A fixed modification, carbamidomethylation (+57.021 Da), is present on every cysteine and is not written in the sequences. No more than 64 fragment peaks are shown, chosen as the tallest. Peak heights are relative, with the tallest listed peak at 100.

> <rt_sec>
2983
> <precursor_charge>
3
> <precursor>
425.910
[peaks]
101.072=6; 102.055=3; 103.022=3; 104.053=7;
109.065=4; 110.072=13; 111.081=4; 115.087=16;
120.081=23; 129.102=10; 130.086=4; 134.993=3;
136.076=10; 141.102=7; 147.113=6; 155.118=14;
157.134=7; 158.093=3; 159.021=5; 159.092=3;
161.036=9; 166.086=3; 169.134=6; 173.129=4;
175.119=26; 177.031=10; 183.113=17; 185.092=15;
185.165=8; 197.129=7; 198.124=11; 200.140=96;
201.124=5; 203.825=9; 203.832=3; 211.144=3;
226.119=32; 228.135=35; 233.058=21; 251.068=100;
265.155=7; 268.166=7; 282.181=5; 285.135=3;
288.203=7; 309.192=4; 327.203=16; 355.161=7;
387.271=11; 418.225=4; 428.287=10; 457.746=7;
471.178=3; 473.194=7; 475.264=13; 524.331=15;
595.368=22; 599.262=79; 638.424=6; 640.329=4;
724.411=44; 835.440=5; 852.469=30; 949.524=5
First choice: NLVPQEAHVLR [near certain]
Modifications: none | Formula: C56H94N18O16 | Theoretical neutral mass: 1274.7095 Da | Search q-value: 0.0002
Matched peaks: 175.119 -> y1; 288.203 -> y2; 387.271 -> y3; 524.331 -> y4; 595.368 -> y5; 724.411 -> y6; 852.469 -> y7; 949.524 -> y8; 475.264 -> y8^2; 228.135 -> b2; 327.203 -> b3; 158.093 -> y1-17; 835.440 -> y7-17; 418.225 -> y7-17^2; 309.192 -> b3-18; 200.140 -> a2; 355.161 -> int(PQE); 101.072 -> imm(Q); 102.055 -> imm(E); 110.072 -> imm(H)

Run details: Digestion was done with trypsin. The spectra were recorded on Q Exactive.